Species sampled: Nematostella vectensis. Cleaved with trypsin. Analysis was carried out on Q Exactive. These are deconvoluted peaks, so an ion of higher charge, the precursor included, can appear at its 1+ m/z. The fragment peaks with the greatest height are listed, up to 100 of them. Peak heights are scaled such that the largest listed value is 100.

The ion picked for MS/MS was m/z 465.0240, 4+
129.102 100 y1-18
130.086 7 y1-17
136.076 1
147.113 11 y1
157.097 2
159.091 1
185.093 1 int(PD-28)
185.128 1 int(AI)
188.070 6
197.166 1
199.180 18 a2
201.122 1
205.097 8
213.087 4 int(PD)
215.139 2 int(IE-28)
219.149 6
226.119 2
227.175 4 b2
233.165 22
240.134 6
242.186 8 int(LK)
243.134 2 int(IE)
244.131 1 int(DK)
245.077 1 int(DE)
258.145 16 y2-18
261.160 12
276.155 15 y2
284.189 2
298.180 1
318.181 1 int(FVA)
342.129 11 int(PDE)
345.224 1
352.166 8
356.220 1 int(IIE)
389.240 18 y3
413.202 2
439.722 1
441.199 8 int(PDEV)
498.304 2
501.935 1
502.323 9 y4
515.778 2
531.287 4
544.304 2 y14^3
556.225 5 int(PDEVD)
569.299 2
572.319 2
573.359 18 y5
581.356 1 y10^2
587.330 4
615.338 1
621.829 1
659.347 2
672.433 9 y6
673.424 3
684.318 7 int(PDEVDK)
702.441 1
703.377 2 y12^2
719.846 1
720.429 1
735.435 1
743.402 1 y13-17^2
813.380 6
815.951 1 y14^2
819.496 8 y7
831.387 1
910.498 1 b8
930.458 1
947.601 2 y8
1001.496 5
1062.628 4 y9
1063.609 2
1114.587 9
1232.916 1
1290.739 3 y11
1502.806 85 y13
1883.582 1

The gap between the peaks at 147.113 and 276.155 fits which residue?
Difference 129.042, in line with glutamate (E) (residue mass 129.043).

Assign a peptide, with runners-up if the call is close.
ILKPDEVDKFVAIIEK
Confidence: near certain, 99%

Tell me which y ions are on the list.
y1, y2, y3, y4, y5, y6, y7, y8, y9, y10, y11, y12, y13 and y14.

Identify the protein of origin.
Proteasome subunit alpha type (NEMVEDRAFT_v1g179894, A7RMQ8), residues 221 to 236.